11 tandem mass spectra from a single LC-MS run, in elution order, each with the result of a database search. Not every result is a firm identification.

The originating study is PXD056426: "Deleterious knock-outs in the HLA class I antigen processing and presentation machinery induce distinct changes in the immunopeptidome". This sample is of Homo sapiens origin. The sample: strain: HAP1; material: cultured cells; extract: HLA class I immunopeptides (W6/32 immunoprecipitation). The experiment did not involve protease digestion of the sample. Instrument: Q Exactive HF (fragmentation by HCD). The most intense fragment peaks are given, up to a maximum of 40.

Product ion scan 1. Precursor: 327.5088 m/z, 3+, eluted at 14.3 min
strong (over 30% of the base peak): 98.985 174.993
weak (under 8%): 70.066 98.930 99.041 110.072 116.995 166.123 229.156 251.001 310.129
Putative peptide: AATHHHPPL
Probability: 60%
Precursor neutral mass: 979.505 Da
Explained peaks:
70.066 → P immonium
110.072 → H immonium
229.156 → y2

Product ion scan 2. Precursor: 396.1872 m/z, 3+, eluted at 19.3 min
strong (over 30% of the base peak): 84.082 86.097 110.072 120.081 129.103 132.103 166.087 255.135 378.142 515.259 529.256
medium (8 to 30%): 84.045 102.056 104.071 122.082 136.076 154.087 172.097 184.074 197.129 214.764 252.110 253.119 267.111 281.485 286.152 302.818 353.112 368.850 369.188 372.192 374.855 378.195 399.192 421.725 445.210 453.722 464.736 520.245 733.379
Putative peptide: REM[Oxidation]LHNHSF
Probability: 99%
Protein's organism: Homo sapiens
Precursor neutral mass: 1185.540 Da
Explained peaks:
84.045 → E-H2O immonium
86.097 → L/I immonium
102.056 → E immonium
110.072 → H immonium
120.081 → F immonium
166.087 → y1
253.119 → y2
286.152 → b2
369.188 → b3-CH4SO
374.855 → precursor-CH4SO+++
399.192 → b6++
733.379 → b6-CH4SO

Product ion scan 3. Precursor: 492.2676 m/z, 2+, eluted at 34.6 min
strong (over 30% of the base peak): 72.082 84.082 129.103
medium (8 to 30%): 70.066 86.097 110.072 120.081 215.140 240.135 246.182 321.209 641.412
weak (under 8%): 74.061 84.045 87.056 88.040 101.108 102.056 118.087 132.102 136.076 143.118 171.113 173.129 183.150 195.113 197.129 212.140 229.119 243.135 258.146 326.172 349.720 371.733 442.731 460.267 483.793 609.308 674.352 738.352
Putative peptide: KM[Oxidation]SFVEKV
Probability: 90%
Protein's organism: Homo sapiens
Precursor neutral mass: 982.521 Da
Explained peaks:
72.082 → V immonium
84.045 → E-H2O immonium
84.082 → K-NH3 immonium
101.108 → a1
102.056 → E immonium
118.087 → y1
120.081 → F immonium
212.140 → b2-CH4SO
246.182 → y2
460.267 → precursor-CH4SO++
609.308 → b5
674.352 → b6-CH4SO
738.352 → b6

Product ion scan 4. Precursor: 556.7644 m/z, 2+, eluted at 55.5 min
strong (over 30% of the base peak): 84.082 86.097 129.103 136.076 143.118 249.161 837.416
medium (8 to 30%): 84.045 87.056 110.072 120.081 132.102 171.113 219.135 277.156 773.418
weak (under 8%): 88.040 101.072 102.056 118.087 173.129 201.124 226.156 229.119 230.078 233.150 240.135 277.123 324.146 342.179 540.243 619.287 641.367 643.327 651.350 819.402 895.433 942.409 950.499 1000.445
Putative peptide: GLNDGQWHSV
Probability: 80%
Precursor neutral mass: 1111.514 Da
Explained peaks:
84.045 → Q-NH3 immonium
86.097 → L/I immonium
87.056 → N immonium
88.040 → D immonium
101.072 → Q immonium
110.072 → H immonium
118.087 → y1
143.118 → a2
171.113 → b2
342.179 → y3
942.409 → y8

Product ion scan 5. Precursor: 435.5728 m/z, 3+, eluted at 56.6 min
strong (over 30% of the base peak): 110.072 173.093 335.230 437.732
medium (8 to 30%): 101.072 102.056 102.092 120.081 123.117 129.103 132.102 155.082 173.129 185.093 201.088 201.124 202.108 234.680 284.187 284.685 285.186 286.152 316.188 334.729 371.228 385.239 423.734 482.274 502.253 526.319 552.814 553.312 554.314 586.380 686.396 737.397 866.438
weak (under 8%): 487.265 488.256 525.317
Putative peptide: AELRPDSPAHVL
Probability: 90%
Protein's organism: Homo sapiens
Precursor neutral mass: 1303.697 Da
Explained peaks:
102.056 → E immonium
110.072 → H immonium
132.102 → y1
173.093 → a2
201.088 → b2
482.274 → int LRPD
487.265 → y9-H2O++
552.814 → y10++
866.438 → b8

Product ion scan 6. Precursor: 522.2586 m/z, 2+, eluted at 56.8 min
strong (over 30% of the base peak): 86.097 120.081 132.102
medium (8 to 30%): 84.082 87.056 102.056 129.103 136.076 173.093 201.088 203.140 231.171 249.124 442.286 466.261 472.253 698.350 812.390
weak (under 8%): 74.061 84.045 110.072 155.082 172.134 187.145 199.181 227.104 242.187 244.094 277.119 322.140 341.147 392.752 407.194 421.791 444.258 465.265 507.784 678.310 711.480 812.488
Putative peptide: FEDKSAYAL
Probability: 98%
Protein's organism: Homo sapiens
Precursor neutral mass: 1042.503 Da
Explained peaks:
84.045 → E-H2O immonium
84.082 → K-NH3 immonium
86.097 → L/I immonium
102.056 → E immonium
120.081 → F immonium
132.102 → y1
136.076 → Y immonium
203.140 → y2
249.124 → a2
277.119 → b2
322.140 → int SAY
678.310 → b6

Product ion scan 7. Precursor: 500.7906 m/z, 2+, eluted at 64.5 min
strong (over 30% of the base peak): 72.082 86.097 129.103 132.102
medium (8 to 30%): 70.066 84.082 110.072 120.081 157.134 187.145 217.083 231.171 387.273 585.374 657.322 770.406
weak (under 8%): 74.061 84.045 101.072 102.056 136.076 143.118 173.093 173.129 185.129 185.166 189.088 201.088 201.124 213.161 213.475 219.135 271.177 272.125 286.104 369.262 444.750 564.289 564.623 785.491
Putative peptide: KEQAEALVL
Probability: 80%
Precursor neutral mass: 999.567 Da
Explained peaks:
72.082 → V immonium
84.045 → E-H2O immonium
84.082 → K-NH3 immonium
86.097 → L/I immonium
101.072 → Q immonium
102.056 → E immonium
132.102 → y1
157.134 → int AL-CO
173.093 → int AE-CO
185.129 → int AL
201.088 → int AE
213.161 → y2-H2O
231.171 → y2
272.125 → int AEA
657.322 → b6
770.406 → b7

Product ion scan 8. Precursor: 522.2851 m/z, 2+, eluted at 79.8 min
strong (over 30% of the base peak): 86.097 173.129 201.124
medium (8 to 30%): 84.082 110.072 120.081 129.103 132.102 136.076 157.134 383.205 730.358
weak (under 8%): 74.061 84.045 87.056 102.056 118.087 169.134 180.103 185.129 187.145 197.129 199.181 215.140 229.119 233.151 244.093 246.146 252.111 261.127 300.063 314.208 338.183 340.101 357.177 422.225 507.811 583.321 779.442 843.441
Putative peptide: SLLM[Oxidation]SIHNI
Probability: 99%
Precursor neutral mass: 1042.556 Da
Explained peaks:
86.097 → L/I immonium
87.056 → N immonium
110.072 → H immonium
132.102 → y1
173.129 → a2
201.124 → b2
229.119 → y2-NH3
246.146 → y2
252.111 → int HN
261.127 → int LM[Oxidation]
314.208 → b3
338.183 → int SIH
383.205 → y3
422.225 → y7++
583.321 → y5
730.358 → y6
779.442 → y7-CH4SO
843.441 → y7

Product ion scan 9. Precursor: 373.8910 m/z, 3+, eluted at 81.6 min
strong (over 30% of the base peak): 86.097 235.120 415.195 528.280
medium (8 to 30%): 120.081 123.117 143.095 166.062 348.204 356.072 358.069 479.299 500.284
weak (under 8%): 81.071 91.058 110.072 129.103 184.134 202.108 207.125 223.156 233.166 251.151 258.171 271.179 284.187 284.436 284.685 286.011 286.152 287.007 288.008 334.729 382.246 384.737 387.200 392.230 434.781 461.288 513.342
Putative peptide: REELLPHLL
Probability: 99%
Protein's organism: Homo sapiens
Precursor neutral mass: 1118.651 Da
Explained peaks:
86.097 → L/I immonium
110.072 → H immonium
207.125 → int PH-CO
223.156 → int HL-CO
235.120 → int PH
251.151 → int HL
286.152 → b2
348.204 → int LPH
382.246 → y3
387.200 → a3
415.195 → b3
461.288 → y4-H2O
479.299 → y4
500.284 → a4
528.280 → b4

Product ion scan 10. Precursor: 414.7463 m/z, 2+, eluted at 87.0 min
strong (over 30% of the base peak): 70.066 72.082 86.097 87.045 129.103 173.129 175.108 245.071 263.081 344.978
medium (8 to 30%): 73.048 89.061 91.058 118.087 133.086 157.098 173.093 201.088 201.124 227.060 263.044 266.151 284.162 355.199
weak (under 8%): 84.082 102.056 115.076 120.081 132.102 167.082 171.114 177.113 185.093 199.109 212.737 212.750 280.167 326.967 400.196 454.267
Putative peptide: SLPSVAVGV
Probability: 90%
Protein's organism: Homo sapiens
Precursor neutral mass: 827.478 Da
Explained peaks:
70.066 → P immonium
72.082 → V immonium
86.097 → L/I immonium
118.087 → y1
157.098 → y2-H2O
173.129 → a2
175.108 → y2
201.124 → b2
266.151 → int PSV-H2O
280.167 → b3-H2O
284.162 → int PSV
355.199 → int PSVA
454.267 → int PSVAV

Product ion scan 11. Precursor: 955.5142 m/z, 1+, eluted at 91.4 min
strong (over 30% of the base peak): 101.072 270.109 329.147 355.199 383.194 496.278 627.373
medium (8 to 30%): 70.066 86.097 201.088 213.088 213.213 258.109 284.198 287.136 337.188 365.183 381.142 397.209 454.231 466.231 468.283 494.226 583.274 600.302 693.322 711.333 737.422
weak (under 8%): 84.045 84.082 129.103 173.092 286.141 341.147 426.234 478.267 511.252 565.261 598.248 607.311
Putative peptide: AEQPDGLIL
Probability: 98%
Protein's organism: Homo sapiens
Precursor neutral mass: 954.507 Da
Explained peaks:
70.066 → P immonium
84.045 → E-H2O immonium
86.097 → L/I immonium
101.072 → Q immonium
173.092 → a2
201.088 → b2
270.109 → int PDG
284.198 → int GLI
286.141 → int DGL
329.147 → b3
341.147 → int QPD
383.194 → int PDGL
496.278 → int PDGLI
598.248 → b6
627.373 → y6
693.322 → b7-H2O
711.333 → b7
737.422 → y7-H2O